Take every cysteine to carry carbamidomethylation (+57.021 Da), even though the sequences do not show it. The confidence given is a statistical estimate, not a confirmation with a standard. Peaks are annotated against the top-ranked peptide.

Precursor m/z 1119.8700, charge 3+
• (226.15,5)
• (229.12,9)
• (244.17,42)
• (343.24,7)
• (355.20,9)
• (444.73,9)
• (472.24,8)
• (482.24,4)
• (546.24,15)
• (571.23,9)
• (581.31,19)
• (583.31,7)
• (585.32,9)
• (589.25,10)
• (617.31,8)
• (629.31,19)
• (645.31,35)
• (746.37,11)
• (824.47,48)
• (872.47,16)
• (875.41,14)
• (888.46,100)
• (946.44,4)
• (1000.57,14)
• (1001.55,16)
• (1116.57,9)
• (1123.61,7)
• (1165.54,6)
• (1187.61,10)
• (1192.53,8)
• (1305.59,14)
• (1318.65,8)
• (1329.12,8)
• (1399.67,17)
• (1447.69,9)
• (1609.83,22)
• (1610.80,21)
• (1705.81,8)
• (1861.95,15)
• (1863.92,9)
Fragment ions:
- 226.15: y2-H2O+
- 229.12: b2+
- 244.17: y2+
- 343.24: y3+
- 355.20: PEK internal
- 444.73: y8++
- 546.24: PPM[+15.9949]GF internal
- 571.23: b6-H2O+
- 583.31: PEKDL internal
- 589.25: b6+
- 645.31: PPM[+15.9949]GFV internal
- 746.37: PEKDLY internal
- 824.47: y8-CH4SO+
- 888.46: y8+
- 1001.55: y9+
- 1123.61: y11-CH4SO+
- 1165.54: b12+
- 1187.61: y11+
- 1318.65: y12+
- 1447.69: y13+
- 1705.81: y15-H2O+
Proposed peptide: LDTDSGIASYAAPEKDLYEMGEIPPM[+15.9949]GFVPK
Assignment confidence: 90%
Next best: nothing close
Chemical formula: C150H229N33O50S2
Monoisotopic mass: 3356.5832 Da
Precursor mass error: +1.5 ppm
Explained intensity: 61%
Bond coverage: 10 of 30
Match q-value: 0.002
From protein: Crotonyl-CoA reductase (ccrA, Q5LXF6)
Position in protein: 3-33
Observed mass: 3356.588 Da
Residues whose order the peaks leave open: L1-D2, T3-G6, I7-A12, P13-Y18, G21-E22, P24-F28, P30-K31

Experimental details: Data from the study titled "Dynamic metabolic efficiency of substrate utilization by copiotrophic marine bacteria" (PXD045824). Species listed for the study: Alteromonas macleodii and Ruegeria pomeroyi DSS-3. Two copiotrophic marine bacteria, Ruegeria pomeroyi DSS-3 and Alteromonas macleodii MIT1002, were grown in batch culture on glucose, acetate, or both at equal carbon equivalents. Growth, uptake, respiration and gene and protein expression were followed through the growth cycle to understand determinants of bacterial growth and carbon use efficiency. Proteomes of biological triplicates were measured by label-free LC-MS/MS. Sample conditions: strain: DSS-3; material: cells; medium: acetate. Proteins were cut into peptides with trypsin. The instrument used was Orbitrap Fusion.